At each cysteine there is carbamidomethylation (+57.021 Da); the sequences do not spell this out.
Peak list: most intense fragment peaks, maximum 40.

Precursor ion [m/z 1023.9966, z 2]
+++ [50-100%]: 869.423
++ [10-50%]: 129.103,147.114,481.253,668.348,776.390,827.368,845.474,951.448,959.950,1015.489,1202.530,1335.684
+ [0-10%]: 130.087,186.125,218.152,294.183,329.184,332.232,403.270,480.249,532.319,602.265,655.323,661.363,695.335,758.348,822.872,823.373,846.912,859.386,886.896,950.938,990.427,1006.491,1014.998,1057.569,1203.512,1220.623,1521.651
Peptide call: PGAENSRDYPDLAEEAGKK
Est. probability: 0.99
Modifications: none
Theoretical neutral mass: 2045.9654 Da
Precursor error: +6.5 ppm
Share of listed intensity explained: 39%
Taxon: Homo sapiens
Neutral mass: 2045.979 Da
Ion assignments: 147.11 -> y1+ | 332.23 -> y3+ | 403.27 -> y4+ | 532.32 -> y5+ | 661.36 -> y6+ | 845.47 -> y8+ | 1057.57 -> y10+ | 1220.62 -> y11+ | 846.91 -> y15++ | 827.37 -> b8+ | 990.43 -> b9+ | 1202.53 -> b11+ | 758.35 -> b14++ | 822.87 -> b15++ | 886.90 -> b17++ | 950.94 -> b18++ | 129.10 -> y1-H2O+ | 130.09 -> y1-NH3+ | 1015.00 -> parent-H2O++ | 1015.49 -> parent-NH3++ | 823.37 -> b15++ isotope

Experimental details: Sample: Homo sapiens. Conditions of this sample: method: Q Exactive, LC-MS/MS. Protease for the digest: trypsin. Fragmentation method: HCD.